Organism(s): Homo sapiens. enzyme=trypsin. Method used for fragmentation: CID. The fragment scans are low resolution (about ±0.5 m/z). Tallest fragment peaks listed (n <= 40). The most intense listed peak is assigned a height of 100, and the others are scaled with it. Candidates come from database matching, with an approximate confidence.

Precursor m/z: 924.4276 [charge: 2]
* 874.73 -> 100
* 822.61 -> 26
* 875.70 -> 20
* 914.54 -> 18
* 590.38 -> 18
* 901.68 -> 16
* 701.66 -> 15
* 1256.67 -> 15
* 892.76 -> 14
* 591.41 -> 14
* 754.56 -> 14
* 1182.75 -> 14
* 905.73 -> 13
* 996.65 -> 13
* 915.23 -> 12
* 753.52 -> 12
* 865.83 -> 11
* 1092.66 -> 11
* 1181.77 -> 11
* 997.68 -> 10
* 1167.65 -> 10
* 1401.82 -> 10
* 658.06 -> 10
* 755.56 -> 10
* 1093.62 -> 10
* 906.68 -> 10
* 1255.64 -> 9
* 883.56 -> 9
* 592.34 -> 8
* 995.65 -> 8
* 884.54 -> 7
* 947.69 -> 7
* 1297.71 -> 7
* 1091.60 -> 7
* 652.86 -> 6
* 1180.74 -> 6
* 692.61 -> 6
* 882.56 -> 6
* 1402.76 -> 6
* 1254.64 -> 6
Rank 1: unknown